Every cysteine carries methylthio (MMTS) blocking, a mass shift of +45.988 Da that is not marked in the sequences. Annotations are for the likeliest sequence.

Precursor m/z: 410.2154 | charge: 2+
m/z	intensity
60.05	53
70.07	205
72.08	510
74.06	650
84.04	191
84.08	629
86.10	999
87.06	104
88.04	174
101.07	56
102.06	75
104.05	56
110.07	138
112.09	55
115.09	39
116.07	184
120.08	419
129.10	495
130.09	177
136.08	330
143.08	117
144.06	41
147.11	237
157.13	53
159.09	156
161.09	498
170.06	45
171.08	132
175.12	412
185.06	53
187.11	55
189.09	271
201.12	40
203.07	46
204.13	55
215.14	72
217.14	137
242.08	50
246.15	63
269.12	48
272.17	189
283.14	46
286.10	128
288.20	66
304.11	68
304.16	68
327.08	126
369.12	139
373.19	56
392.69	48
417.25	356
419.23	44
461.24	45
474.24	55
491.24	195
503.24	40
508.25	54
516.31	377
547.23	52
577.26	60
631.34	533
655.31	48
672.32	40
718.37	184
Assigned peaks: imm. S at 60.05; imm. V at 72.08; a1 at 74.06; imm. E-H2O at 84.04; imm. L/I at 86.10; imm. D at 88.04; imm. E at 102.06; imm. R-NH3 at 112.09; a2 at 161.09; b2-H2O at 171.08; y1 at 175.12; int SD-H2O at 185.06; b2 at 189.09; int SD at 203.07; b3-H2O at 286.10; b3 at 304.11; y2 at 304.16; y3 at 417.25; y4 at 516.31; y5 at 631.34; y6 at 718.37
Top candidate: TSDVIER
Chance of being right: 99%
Mods: none
Share of listed intensity explained: 52%
Bond coverage: 6 of 6
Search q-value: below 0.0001
Observed mass: 818.416 Da
Stretches of unproven order: none

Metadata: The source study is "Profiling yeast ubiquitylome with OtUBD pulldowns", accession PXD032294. Species: Saccharomyces cerevisiae. Conditions of this sample: material: whole cell lysate, affinity pulldown eluate; medium: YPD; time: mid-exponential phase. The protease here was trypsin. Instrument of acquisition: Q Exactive.